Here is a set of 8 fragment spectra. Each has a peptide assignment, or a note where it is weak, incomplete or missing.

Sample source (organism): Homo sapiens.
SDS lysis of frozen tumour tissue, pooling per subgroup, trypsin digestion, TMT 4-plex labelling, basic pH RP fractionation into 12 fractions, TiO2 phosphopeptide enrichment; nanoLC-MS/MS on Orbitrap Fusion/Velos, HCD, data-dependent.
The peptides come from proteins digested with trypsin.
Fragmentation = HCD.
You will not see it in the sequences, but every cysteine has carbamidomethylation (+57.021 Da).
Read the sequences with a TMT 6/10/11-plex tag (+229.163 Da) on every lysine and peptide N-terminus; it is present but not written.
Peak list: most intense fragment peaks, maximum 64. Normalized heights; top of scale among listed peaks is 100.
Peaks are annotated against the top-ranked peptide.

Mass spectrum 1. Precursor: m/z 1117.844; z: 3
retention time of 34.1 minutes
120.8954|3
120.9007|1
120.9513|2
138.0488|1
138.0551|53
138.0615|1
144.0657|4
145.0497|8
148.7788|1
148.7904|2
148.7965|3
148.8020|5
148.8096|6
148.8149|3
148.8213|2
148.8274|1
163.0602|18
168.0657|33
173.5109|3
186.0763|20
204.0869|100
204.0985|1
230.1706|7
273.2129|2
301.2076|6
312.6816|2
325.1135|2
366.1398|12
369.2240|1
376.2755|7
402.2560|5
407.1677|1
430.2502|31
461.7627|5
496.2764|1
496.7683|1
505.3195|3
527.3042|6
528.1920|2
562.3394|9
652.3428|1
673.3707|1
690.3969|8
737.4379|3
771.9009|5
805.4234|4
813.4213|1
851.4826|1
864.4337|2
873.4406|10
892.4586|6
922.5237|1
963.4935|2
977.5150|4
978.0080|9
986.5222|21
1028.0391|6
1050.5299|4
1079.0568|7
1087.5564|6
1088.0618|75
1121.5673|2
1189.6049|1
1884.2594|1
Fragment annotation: 376.2755: y1, 505.3195: y2, 562.3394: y3, 690.3969: y4, 805.4234: y5, 892.4586: y6, 963.4935: y7, 1050.5299: y8, 1121.5673: y9, 771.9009: y13++, 301.2076: b1, 430.2502: b2, 527.3042: b3, 737.4379: b5, 851.4826: b6, 922.5237: b7, 673.3707: y4-NH3, 273.2129: a1, 402.2560: a2, 138.0551: HexNAc fragment, 144.0657: HexNAc fragment, 168.0657: HexNAc-2H2O, 186.0763: HexNAc-H2O, 204.0869: HexNAc, 366.1398: HexHexNAc, 528.1920: Hex2HexNAc, 986.5222: Y0++, 1088.0618: Y1++, 1189.6049: Y2++, 230.1706: cleaved tag
What it could be:
1. AEPPLN[Glycan:HexNAc2Hex6]ASASDQGEK at M+1 (highly likely)

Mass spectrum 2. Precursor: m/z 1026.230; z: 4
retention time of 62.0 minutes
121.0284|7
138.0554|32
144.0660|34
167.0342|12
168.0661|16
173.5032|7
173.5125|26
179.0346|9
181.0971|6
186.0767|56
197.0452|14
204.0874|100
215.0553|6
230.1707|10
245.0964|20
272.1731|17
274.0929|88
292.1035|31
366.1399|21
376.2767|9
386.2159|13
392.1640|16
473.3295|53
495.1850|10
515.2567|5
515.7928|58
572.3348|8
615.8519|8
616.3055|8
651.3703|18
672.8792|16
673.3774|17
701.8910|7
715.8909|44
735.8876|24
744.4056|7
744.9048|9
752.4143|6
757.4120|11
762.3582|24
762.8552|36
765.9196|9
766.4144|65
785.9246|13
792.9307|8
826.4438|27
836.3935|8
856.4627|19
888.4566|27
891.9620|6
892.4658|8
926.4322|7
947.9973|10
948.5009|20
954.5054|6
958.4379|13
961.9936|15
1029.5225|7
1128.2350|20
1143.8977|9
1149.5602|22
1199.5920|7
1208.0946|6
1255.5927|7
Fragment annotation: no ion series assigned
What it could be: none found

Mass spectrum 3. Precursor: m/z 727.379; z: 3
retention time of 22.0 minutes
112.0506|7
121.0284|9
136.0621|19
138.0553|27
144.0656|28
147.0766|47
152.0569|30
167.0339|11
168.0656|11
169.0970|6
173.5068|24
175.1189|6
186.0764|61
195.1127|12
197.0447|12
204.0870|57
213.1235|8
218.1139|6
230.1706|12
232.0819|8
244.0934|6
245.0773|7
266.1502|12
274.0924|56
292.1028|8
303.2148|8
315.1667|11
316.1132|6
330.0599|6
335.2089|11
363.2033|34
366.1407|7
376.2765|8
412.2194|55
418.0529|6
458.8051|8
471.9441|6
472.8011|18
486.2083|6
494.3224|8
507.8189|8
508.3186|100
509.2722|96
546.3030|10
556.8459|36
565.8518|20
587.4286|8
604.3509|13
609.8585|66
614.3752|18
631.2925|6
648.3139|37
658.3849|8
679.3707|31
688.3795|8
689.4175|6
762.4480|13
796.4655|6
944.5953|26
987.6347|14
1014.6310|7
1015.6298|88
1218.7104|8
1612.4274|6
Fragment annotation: 147.0766: y1, 218.1139: y2, 315.1667: y3, 412.2194: y4, 509.2722: y5, 587.4286: b1, 944.5953: b6, 472.8011: b6++, 1015.6298: b7, 508.3186: b7++, 556.8459: b8++, 689.4175: b11++, 987.6347: a7, 138.0553: HexNAc fragment, 144.0656: HexNAc fragment, 168.0656: HexNAc-2H2O, 186.0764: HexNAc-H2O, 204.0870: HexNAc, 274.0924: NeuAc-H2O, 292.1028: NeuAc, 366.1407: HexHexNAc, 762.4480: Y0++, 169.0970: int(AP), 195.1127: int(PP), 266.1502: int(APP), 363.2033: int(APPP), 230.1706: cleaved tag
What it could be:
1. KAAGS[Glycan:O-HexNAc1Hex1NeuAc1]AAPPPAQ (highly likely)

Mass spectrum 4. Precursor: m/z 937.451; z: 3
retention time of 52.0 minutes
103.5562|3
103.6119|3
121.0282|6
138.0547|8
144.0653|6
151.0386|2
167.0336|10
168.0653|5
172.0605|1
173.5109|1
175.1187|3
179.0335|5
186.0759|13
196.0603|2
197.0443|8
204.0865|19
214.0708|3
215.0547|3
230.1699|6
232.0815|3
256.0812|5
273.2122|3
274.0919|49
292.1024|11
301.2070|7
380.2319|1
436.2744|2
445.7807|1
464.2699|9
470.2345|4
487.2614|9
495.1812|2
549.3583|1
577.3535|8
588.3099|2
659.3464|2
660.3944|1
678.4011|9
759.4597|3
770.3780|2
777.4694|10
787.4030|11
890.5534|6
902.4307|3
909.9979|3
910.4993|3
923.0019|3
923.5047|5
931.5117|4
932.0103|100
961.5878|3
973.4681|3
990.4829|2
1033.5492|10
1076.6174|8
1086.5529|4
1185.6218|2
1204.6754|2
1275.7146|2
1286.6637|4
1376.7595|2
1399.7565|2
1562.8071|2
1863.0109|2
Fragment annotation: 175.1187: y1, 487.2614: y4, 588.3099: y5, 659.3464: y6, 787.4030: y7, 902.4307: y8, 973.4681: y9, 1086.5529: y10, 1185.6218: y11, 1286.6637: y12, 1399.7565: y13, 1562.8071: y14, 301.2070: b1, 464.2699: b2, 577.3535: b3, 678.4011: b4, 777.4694: b5, 890.5534: b6, 961.5878: b7, 1076.6174: b8, 1204.6754: b9, 1275.7146: b10, 1376.7595: b11, 470.2345: y4-NH3, 770.3780: y7-NH3, 660.3944: b4-H2O, 759.4597: b5-H2O, 273.2122: a1, 436.2744: a2, 549.3583: a3, 138.0547: HexNAc fragment, 144.0653: HexNAc fragment, 168.0653: HexNAc-2H2O, 186.0759: HexNAc-H2O, 204.0865: HexNAc, 274.0919: NeuAc-H2O, 292.1024: NeuAc, 932.0103: Y0++, 1033.5492: Y1++, 1863.0109: Y0, 230.1699: cleaved tag
What it could be:
1. AYLTVLADQATPTNR, carrying O-linked sugar of composition HexNAc1Hex1NeuAc2 (+947.323 Da) at an undetermined site (highly likely)

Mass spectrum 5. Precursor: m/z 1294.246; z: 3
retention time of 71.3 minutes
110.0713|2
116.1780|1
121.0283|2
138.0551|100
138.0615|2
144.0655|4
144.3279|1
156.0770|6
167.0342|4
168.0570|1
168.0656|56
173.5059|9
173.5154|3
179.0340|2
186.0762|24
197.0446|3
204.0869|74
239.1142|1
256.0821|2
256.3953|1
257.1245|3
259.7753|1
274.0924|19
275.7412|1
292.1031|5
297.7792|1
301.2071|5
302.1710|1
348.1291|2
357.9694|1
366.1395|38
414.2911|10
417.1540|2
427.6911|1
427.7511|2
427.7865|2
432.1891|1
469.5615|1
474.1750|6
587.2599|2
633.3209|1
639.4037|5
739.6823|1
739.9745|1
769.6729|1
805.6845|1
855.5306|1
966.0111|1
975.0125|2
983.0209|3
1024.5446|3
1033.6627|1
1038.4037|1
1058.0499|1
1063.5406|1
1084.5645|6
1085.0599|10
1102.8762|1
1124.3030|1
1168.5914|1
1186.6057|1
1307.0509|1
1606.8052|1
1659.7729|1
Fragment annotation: 156.0770: y1, 257.1245: y2, 417.1540: y3, 474.1750: y4, 587.2599: y5, 301.2071: b1, 414.2911: b2, 639.4037: b4, 239.1142: y2-H2O, 138.0551: HexNAc fragment, 144.0655: HexNAc fragment, 168.0656: HexNAc-2H2O, 186.0762: HexNAc-H2O, 204.0869: HexNAc, 274.0924: NeuAc-H2O, 292.1031: NeuAc, 366.1395: HexHexNAc, 983.0209: Y0++, 1084.5645: Y1++, 302.1710: int(TSL), 432.1891: int(LGCT), 110.0713: immonium H, 1085.0599: Y1++ isotope
What it could be:
1. ALPQPQN[Glycan:HexNAc4Hex5NeuAc1]VTSLLGCTH at M+2 (highly likely)

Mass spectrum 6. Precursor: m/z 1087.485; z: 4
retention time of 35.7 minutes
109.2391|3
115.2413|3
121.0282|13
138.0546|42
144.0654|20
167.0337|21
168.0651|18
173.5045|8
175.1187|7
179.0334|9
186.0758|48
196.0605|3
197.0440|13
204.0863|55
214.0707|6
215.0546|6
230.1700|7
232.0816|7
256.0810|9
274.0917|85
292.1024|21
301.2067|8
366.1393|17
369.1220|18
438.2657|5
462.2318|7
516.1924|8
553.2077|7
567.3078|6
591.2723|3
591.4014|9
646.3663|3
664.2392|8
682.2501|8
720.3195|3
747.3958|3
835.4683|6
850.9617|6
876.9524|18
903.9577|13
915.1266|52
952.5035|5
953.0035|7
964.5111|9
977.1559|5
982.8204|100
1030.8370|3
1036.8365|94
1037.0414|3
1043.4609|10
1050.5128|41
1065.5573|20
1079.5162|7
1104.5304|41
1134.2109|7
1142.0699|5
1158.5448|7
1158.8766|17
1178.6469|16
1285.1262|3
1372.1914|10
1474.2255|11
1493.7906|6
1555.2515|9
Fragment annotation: no ion series assigned
What it could be: not identified

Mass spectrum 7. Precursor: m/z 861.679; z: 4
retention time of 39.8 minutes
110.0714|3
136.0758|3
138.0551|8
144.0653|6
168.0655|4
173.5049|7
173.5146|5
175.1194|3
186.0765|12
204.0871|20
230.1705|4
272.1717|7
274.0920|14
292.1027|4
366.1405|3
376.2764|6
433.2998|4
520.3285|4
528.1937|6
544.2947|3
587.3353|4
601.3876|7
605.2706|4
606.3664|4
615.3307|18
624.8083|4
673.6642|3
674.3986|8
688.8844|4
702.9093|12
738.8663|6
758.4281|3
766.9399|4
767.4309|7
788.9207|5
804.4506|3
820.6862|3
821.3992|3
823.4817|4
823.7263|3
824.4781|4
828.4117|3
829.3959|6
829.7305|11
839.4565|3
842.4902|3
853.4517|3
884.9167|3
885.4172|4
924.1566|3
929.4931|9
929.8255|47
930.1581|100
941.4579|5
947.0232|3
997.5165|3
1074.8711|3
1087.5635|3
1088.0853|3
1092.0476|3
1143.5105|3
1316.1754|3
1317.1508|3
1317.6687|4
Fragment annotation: 376.2764: y1, 606.3664: y3, 674.3986: y8++, 702.9093: y9++, 766.9399: y10++, 823.4817: y11++, 544.2947: b4, 615.3307: b5, 758.4281: y10-NH3++, 587.3353: a5, 138.0551: HexNAc fragment, 144.0653: HexNAc fragment, 168.0655: HexNAc-2H2O, 186.0765: HexNAc-H2O, 204.0871: HexNAc, 274.0920: NeuAc-H2O, 292.1027: NeuAc, 366.1405: HexHexNAc, 929.8255: Y0+++, 997.5165: Y1+++, 528.1937: int(PGEED), 230.1705: cleaved tag, 930.1581: Y0+++ isotope
What it could be:
1. GEAGAPGEEDIQGPTKADTEK, carrying O-linked sugar of composition HexNAc1Hex1NeuAc1 (+656.228 Da) at an undetermined site (highly likely)

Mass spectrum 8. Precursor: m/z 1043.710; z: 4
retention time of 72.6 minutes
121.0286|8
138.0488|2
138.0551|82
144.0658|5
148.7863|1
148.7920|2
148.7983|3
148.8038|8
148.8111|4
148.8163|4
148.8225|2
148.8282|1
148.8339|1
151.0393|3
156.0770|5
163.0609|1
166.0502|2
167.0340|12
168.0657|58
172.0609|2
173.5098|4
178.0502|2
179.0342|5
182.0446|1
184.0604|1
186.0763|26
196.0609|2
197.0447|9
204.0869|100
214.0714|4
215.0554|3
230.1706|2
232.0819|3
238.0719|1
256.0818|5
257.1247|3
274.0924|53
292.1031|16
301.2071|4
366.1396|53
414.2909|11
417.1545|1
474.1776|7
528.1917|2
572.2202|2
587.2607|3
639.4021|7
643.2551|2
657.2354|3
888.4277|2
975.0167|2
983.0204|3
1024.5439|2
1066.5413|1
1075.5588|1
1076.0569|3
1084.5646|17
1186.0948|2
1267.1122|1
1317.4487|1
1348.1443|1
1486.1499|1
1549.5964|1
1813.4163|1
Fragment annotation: 156.0770: y1, 257.1247: y2, 417.1545: y3, 474.1776: y4, 587.2607: y5, 888.4277: y8, 301.2071: b1, 414.2909: b2, 639.4021: b4, 138.0551: HexNAc fragment, 144.0658: HexNAc fragment, 168.0657: HexNAc-2H2O, 186.0763: HexNAc-H2O, 204.0869: HexNAc, 274.0924: NeuAc-H2O, 292.1031: NeuAc, 366.1396: HexHexNAc, 528.1917: Hex2HexNAc, 657.2354: HexHexNAcNeuAc, 983.0204: Y0++, 1084.5646: Y1++, 1186.0948: Y2++, 230.1706: cleaved tag
What it could be:
1. ALPQPQN[Glycan:HexNAc4Hex5NeuAc2]VTSLLGCTH at M+2 (highly likely)